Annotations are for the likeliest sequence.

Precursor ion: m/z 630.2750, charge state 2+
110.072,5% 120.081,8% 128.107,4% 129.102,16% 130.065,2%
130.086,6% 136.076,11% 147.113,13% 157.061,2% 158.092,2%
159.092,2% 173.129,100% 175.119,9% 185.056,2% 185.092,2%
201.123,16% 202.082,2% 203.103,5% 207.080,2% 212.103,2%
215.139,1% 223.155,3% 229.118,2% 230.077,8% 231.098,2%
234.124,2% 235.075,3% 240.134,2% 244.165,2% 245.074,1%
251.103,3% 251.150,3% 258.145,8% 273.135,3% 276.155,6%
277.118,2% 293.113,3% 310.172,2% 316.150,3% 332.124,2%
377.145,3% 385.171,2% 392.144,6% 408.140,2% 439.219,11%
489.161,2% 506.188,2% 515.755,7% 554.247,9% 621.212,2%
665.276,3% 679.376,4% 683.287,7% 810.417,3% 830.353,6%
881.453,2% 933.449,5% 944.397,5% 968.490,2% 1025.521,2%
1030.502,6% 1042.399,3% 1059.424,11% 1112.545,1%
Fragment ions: y1 147.11, y2 276.16, y3 439.22, y4 554.25, y5 683.29, y6 830.35, y7 944.40, y8 1059.42, b2 201.12, b3 316.15, y1-H2O 129.10, y1-NH3 130.09, y2-H2O 258.15, y5-H2O 665.28, y8-NH3 1042.40, a2 173.13, internal DN-CO 202.08, internal LD 229.12, internal DN 230.08, internal FE 277.12, internal YE 293.11, internal DNF 377.15, internal FED 392.14, internal EDY 408.14, internal DNFE 506.19, imm F 120.08, imm Y 136.08
Peptide candidates: {"SLDNFEDYEK": 0.99}
Share of listed intensity explained: 72%
Backbone bonds with an ion: 8 of 9
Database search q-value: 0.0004
Cleavage: one end was not made by the enzyme
Residues the ladder does not order: S1-L2

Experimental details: The study covers Spodoptera frugiperda and Trichoplusia ni. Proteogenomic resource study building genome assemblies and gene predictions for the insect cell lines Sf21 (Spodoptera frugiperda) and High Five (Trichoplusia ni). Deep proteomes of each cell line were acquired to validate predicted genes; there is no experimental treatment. Sample details: strain: Sf21; material: cells; extract: tryptic peptides, high pH reversed-phase prefractionated; method: MaxQuant Andromeda peak list, HCD FTMS. Cleavage enzyme: trypsin. Fragment peaks have been charge-reduced to 1+ wherever their charge could be determined.